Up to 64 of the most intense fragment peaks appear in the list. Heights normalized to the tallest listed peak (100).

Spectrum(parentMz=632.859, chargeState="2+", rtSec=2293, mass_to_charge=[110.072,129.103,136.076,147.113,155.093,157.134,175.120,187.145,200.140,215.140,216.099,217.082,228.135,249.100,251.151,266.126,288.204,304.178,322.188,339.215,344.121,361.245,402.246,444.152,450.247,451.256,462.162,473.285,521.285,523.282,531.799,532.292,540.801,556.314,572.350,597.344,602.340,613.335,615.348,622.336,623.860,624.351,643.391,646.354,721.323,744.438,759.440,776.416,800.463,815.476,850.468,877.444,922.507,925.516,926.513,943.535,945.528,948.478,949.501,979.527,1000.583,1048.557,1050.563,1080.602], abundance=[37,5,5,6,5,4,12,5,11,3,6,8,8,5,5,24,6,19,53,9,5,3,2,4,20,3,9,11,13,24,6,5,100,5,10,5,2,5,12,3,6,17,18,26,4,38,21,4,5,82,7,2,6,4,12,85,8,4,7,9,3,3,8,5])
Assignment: ALHQATAVANLR
Estimated probability: 0.99
PTMs: none
Formula: C54H93N19O16
Theoretical neutral mass: 1263.7048 Da
Cleavages seen: 11 of 11
Taxon: Homo sapiens
What each peak is:
y1	175.120
y2	288.204
y3	402.246
y4	473.285
y5	572.350
y6	643.391
y7	744.438
y8	815.476
y9	943.535
y10	1080.602
y10++	540.801
y11++	597.344
b3	322.188
b4	450.247
b5	521.285
b6	622.336
y9-H2O	925.516
y9-NH3	926.513
y10-H2O++	531.799
y10-NH3++	532.292
b3-H2O	304.178
a2	157.134
precursor-H2O++	623.860
precursor-NH3++	624.351
int. NL-CO	200.140
int. NL	228.135
int. LH	251.151
int. HQ	266.126
imm. H	110.072

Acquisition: Origin (species): Homo sapiens. Frag. method: HCD.